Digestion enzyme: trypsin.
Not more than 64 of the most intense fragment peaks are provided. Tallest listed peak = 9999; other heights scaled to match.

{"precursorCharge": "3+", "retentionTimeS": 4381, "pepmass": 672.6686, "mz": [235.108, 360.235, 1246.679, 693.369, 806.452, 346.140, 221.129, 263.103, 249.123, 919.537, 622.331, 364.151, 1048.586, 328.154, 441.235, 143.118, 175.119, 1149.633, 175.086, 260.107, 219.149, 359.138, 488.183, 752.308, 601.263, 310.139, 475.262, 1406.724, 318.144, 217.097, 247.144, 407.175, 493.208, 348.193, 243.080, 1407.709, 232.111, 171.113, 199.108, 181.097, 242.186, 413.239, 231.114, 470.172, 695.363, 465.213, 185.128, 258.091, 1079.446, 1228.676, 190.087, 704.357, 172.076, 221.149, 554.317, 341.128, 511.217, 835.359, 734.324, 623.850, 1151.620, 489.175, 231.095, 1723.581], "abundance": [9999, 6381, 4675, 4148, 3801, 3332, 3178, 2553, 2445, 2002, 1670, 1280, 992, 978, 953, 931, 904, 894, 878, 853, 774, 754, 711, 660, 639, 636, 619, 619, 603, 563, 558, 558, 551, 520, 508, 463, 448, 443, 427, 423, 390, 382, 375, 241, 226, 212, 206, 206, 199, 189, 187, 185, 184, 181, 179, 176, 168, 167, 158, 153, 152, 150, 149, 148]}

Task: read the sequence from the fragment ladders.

The uncharged mass of the precursor at m/z 672.6686 (3+) is 2014.984 Da.

y series read C-terminus first; origin at water plus a proton (19.018):
y1 175.119: +156.101 = R
y2 360.235: +185.116 = K(+57.02)
y3 475.262: +115.027 = D
y4 622.331: +147.069 = F
y5 693.369: +71.038 = A
y6 806.452: +113.083 = L/I
y7 919.537: +113.085 = L/I
y8 1048.586: +129.049 = E
y9 1149.633: +101.047 = T
y10 1246.679: +97.046 = P
y11 1406.724: +160.045 = C(+57.02)
Difference between MH+ and the last y ion: 609.27 = a gap that this step does not resolve

b ladder from the N-terminus, baseline proton = 1.007:
b2 263.103: +262.096 = a gap consistent with D + F, or M + M
b3 364.151: +101.048 = T
b4 511.217: +147.066 = F

Across the two ladders, b 511.217 to the complement of y 1406.724: 99.06 = V

Result: (262.096 Da)TFVC(cam)PTELLAFDK(cam)R, incomplete where a mass is shown. L stands for leucine or isoleucine, which have the same mass.

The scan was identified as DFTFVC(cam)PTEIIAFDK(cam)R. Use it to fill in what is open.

Gap 262.096 -> DF (262.095)
The whole peptide comes to 2014.982 Da, against 2014.984 measured.

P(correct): 90%
Fragment annotation:
mz,ion
175.12,y1
360.24,y2
475.26,y3
622.33,y4
693.37,y5
806.45,y6
919.54,y7
1048.59,y8
1149.63,y9
1246.68,y10
623.85,y10^2
1406.72,y11
263.10,b2
364.15,b3
511.22,b4
1228.68,y10-H2O
346.14,b3-H2O
493.21,b4-H2O
752.31,b6-H2O
1079.45,b9-H2O
235.11,a2
171.11,internal-PT-CO
181.10,internal-PT-H2O
185.13,internal-IA
199.11,internal-PT
219.15,internal-FV-CO
221.13,internal-FT-CO
231.11,internal-FT-H2O
232.11,internal-VC(cam)-CO
247.14,internal-FV
249.12,internal-FT
258.09,internal-C(cam)P
260.11,internal-VC(cam)
341.13,internal-C(cam)PT-H2O
348.19,internal-TFV
359.14,internal-C(cam)PT
407.18,internal-FVC(cam)
441.24,internal-PTEI
488.18,internal-C(cam)PTE
554.32,internal-PTEII